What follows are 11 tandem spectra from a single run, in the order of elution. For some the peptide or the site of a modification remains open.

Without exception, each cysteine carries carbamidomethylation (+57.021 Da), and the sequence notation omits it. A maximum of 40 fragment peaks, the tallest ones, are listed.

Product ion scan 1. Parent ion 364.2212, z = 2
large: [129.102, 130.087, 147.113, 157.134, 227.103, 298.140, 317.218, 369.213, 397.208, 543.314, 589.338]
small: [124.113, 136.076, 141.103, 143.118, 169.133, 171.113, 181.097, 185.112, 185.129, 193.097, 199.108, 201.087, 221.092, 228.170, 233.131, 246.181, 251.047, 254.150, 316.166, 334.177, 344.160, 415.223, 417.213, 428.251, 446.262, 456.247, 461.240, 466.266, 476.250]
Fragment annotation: 129.102 is y1-H2O; 130.087 is y1-NH3; 143.118 is internal-AV-CO; 147.113 is y1; 157.134 is a2; 171.113 is internal-AV; 185.129 is b2; 199.108 is internal-PE-CO; 201.087 is internal-EA; 227.103 is internal-PE; 228.170 is y2-H2O; 246.181 is y2; 298.140 is internal-PEA; 317.218 is y3; 397.208 is internal-PEAV; 428.251 is y4-H2O; 446.262 is y4; 543.314 is y5
Putative peptide: ALPEAVK
Reliability: high, 90%
Runners-up: nothing close

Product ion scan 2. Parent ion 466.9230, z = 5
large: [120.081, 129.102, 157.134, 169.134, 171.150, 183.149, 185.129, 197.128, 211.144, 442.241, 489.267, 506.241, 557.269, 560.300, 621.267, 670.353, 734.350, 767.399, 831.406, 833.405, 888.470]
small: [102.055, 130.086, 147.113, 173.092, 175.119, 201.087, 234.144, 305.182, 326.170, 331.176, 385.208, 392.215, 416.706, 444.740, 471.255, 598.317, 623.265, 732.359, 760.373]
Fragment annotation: no assignments
Putative peptide: no peptide assigned

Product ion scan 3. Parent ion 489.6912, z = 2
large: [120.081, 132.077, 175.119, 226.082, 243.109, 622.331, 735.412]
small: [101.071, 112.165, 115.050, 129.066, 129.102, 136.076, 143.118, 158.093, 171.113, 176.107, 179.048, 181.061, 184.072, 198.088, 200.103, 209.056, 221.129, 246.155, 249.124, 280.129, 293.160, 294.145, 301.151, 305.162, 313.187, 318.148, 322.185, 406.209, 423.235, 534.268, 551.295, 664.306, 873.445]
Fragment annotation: no assignments
Putative peptide: unidentified

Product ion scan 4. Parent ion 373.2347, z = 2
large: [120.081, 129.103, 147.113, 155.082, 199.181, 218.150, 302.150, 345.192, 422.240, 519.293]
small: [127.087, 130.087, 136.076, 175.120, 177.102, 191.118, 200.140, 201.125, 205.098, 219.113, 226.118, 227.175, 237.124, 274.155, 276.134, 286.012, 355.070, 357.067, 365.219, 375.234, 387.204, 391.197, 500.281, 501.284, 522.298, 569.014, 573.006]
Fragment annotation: 120.081 is F immonium; 127.087 is internal-PG-CO; 129.103 is y1-H2O; 130.087 is y1-NH3; 147.113 is y1; 155.082 is internal-PG; 177.102 is internal-GF-CO; 191.118 is internal-FA-CO; 199.181 is a2; 200.140 is y2-H2O; 201.125 is y2-NH3; 205.098 is internal-GF; 218.150 is y2; 219.113 is internal-FA; 227.175 is b2; 276.134 is internal-GFA; 302.150 is internal-PGF; 365.219 is y3; 422.240 is y4; 519.293 is y5
Putative peptide: IIPGFAK
Reliability: high, 90%
Runners-up: nothing close

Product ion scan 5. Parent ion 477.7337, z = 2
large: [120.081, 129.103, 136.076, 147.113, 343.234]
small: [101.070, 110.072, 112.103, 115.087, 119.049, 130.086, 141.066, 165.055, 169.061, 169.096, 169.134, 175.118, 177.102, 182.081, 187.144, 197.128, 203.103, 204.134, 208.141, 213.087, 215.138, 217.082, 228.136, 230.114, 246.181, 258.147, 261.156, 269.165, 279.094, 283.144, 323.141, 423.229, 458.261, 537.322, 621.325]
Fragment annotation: 120.081 is F immonium; 129.103 is y1-H2O; 130.086 is y1-NH3; 136.076 is Y immonium; 147.113 is y1; 169.061 is b2-H2O; 169.134 is internal-PV-CO; 197.128 is internal-PV; 213.087 is internal-DP; 246.181 is y2; 343.234 is y3; 458.261 is y4; 621.325 is y5
Putative peptide: EGFYDPVK
Reliability: high, 90%
Runners-up: nothing close

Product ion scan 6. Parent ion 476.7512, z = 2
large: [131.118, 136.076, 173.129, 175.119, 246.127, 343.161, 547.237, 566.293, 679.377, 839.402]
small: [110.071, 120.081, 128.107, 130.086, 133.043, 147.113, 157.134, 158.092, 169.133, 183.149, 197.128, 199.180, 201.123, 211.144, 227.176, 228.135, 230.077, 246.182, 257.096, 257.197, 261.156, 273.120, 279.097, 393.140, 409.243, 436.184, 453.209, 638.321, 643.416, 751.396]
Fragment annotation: 133.043 is C(cam) immonium; 136.076 is Y immonium; 158.092 is y1-NH3; 175.119 is y1; 199.180 is a2; 227.176 is b2; 566.293 is y4; 839.402 is y6
Putative peptide: LICDYLR
Reliability: moderate, 65%
Runners-up: nothing close

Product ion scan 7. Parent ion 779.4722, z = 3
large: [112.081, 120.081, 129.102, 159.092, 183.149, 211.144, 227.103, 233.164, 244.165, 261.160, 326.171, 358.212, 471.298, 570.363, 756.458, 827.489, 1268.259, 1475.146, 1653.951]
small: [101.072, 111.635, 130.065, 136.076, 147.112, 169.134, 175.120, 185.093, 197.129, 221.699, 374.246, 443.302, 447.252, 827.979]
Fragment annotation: 101.072 is Q immonium; 120.081 is F immonium; 129.102 is y1-H2O; 147.112 is y1; 169.134 is internal-VP-CO; 183.149 is a2; 185.093 is internal-PS; 197.129 is internal-VP; 211.144 is b2; 227.103 is internal-PE; 233.164 is internal-LF-CO; 261.160 is internal-LF; 326.171 is internal-PEV; 358.212 is y3-H2O; 374.246 is internal-LFL; 443.302 is a4; 447.252 is y4; 471.298 is b4; 570.363 is internal-PLFLV; 756.458 is y7; 827.489 is y15^2+; 1653.951 is y15
Putative peptide: IPLFLVPSPEVFIKPVIAQTK
Reliability: high, 90%
Runners-up: nothing close

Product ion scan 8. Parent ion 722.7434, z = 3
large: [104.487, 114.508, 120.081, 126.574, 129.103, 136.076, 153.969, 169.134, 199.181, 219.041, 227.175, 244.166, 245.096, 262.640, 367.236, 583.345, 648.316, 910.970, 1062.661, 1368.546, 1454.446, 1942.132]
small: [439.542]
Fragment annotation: 129.103 is y1-H2O; 136.076 is Y immonium; 199.181 is a2; 227.175 is b2; 244.166 is y2; 367.236 is internal-PVLG; 583.345 is y5; 1062.661 is y10
Putative peptide: LIEYELPM[Oxidation]VPVLGIPEIPK
Reliability: high, 90%
Runners-up: nothing close

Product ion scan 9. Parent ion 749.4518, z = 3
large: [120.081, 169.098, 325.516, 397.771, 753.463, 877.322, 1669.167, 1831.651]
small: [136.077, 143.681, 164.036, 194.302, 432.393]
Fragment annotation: no assignments
Putative peptide: unidentified

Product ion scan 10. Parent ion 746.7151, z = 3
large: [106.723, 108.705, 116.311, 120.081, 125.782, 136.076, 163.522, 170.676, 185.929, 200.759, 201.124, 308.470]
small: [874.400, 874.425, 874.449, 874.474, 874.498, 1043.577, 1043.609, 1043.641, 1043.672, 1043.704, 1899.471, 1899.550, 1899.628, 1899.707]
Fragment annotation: no assignments
Putative peptide: unidentified

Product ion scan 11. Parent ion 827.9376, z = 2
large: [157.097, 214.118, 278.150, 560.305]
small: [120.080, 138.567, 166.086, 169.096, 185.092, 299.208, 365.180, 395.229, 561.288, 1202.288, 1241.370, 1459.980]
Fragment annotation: no assignments
Putative peptide: none found

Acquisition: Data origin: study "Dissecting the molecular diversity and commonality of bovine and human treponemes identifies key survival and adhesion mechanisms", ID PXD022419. Recorded for this sample: organism: Treponema pedis; material: cell pellet. Digestion enzyme: trypsin. Mass spectrometer: Q Exactive.